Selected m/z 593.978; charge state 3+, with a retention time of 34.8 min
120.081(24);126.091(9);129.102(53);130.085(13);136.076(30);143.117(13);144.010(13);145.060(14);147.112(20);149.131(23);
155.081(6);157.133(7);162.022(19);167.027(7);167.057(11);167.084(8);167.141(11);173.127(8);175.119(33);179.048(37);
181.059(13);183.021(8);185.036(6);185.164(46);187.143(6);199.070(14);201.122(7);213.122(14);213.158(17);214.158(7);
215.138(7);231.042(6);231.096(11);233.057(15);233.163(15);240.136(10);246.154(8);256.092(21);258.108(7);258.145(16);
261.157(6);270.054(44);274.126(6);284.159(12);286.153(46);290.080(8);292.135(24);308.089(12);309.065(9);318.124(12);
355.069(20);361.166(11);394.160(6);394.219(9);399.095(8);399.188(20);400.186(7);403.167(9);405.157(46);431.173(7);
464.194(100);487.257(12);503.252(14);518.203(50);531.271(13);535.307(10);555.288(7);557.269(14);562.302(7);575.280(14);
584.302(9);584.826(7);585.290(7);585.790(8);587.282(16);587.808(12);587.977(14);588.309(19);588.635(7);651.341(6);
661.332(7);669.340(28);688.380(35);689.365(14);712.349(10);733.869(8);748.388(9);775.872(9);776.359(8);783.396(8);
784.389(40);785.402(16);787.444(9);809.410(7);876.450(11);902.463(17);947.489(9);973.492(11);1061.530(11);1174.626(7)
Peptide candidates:
  VITEYLNAQESAKSAR | 99%
PTMs: none
Elemental formula: C76H126N22O27
Calculated monoisotopic mass: 1778.9163 Da
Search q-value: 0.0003
Fragment assignments:
| m/z | ion |
|---|---|
| 136.08 | imm Y |
| 175.12 | y1 |
| 185.16 | a2 |
| 213.16 | b2 |
| 246.15 | y2 |
| 258.15 | y5-NH3++ |
| 394.16 | internal TEY |
| 531.27 | y10++ |
| 587.81 | y11++ |
| 587.98 | parent-H2O+++ |
| 588.31 | parent-NH3+++ |
| 669.34 | y12++ |
| 733.87 | y13++ |
| 748.39 | y7 |
| 775.87 | y14-NH3++ |
| 784.39 | y14++ |
| 876.45 | y8 |
| 947.49 | y9 |
| 1061.53 | y10 |
| 1174.63 | y11 |

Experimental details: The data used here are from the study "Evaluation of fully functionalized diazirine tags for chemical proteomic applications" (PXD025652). Species: Homo sapiens. The digest was prepared with trypsin. Acquisition details: instrument Orbitrap Fusion Lumos, fragmentation HCD.